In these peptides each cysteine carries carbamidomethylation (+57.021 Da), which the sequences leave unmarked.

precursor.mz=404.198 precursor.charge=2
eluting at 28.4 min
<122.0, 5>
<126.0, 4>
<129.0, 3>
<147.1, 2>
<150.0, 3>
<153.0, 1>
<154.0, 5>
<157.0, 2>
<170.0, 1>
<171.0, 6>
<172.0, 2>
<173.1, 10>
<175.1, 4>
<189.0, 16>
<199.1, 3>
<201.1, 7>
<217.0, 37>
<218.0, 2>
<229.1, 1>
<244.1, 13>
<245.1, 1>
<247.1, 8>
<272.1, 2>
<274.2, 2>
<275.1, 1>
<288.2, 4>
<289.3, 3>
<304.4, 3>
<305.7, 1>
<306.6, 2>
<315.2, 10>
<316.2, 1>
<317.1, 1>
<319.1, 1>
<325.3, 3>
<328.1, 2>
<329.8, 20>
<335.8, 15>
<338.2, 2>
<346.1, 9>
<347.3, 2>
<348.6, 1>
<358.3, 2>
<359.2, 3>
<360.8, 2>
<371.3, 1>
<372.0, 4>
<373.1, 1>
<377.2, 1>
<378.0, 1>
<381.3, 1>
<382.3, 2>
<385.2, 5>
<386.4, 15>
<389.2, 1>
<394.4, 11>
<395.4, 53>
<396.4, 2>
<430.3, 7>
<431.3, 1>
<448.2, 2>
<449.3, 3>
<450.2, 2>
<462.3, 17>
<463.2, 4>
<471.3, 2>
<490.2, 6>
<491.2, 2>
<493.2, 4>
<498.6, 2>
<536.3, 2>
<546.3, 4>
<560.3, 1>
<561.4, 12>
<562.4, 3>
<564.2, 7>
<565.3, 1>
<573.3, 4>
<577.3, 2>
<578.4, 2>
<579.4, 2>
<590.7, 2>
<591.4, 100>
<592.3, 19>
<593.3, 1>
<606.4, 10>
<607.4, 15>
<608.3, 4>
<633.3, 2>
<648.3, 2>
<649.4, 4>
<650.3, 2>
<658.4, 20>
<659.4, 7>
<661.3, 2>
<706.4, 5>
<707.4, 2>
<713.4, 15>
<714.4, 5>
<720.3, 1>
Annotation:
| m/z | ion |
|---|---|
| 147.1 | y1 |
| 244.1 | y2 |
| 315.2 | y3 |
| 462.3 | y4 |
| 591.4 | y5 |
| 217.0 | b2 |
| 346.1 | b3 |
| 493.2 | b4 |
| 564.2 | b5 |
| 661.3 | b6 |
| 573.3 | y5-18 |
| 199.1 | b2-18 |
| 328.1 | b3-18 |
| 546.3 | b5-18 |
| 189.0 | a2 |
| 395.4 | p-18^2+ |
| 463.2 | y4 13C |
| 565.3 | b5 13C |
| 592.3 | y5 13C |
What it could be:
1. SEEFAPK (prob. 99%)
Mods: none
Molecular formula: C36H54N8O13
Cleavages seen: 5 of 6
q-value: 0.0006
Protein: Phosphate-binding protein (HNR31_000247, A0A7V9Z3Y9)
Location: 278-284
Observed mass: 806.381 Da

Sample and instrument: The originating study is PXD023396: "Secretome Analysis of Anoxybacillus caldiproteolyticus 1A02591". Species of origin: Thermaerobacillus caldiproteolyticus. Sample conditions: strain: 1A02591; material: culture supernatant (secretome); medium: casein medium (0.3% casein, 0.2% yeast extract, artificial seawater, pH 7.5); time: 12 h growth at 55°C; extract: TCA/acetone precipitated proteins, trypsin digest; genome: JAEILW000000000. Cleavage enzyme: trypsin. Fragmentation was carried out by CID, with LTQ Orbitrap Elite as the instrument. The fragment scans are low resolution (about ±0.5 m/z).